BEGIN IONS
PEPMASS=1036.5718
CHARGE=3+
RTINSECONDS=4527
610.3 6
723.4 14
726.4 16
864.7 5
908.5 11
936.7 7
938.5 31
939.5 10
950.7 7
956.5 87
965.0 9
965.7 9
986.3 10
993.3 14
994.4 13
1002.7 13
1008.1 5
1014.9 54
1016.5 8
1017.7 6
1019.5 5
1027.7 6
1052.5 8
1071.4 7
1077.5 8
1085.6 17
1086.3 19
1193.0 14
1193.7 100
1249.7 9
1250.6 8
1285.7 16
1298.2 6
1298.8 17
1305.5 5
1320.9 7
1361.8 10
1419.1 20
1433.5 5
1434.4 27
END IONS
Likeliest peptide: GAIPEAALPTLAPRPVVFALANPDPEIDPR (0.90)
Formula: C142H227N37O41; Calculated monoisotopic mass: 3106.6815 Da; Precursor error: +3.9 ppm; Bond coverage: 10 of 29; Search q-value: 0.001
What each peak is:
726.4 → y6
938.5 → y8
1052.5 → y9
1193.0 → y22++
1249.7 → y23++
1285.7 → y24++
1320.9 → y25++
956.5 → y27+++
610.3 → b7
723.4 → b8
936.7 → b19++
1419.1 → b28++
1016.5 → b11-H2O
1019.5 → b21-H2O++
993.3 → b20++ or y18-H2O++
939.5 → y8 M+1
1017.7 → b11-H2O M+1

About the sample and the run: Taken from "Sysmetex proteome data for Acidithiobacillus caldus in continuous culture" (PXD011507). The biological source of the sample is Acidithiobacillus caldus. Sample details: strain: DSM 8584; genome: GCF_000175575.2; setting: axenic continuous culture, 38 °C; medium: Mackintosh basal salt medium with 5 mM potassium tetrathionate, pH 2.0. Protein cleavage by trypsin. Run on LTQ Orbitrap Elite, fragmented with CID. Low-resolution MS/MS; allow 0.5 m/z on fragment masses.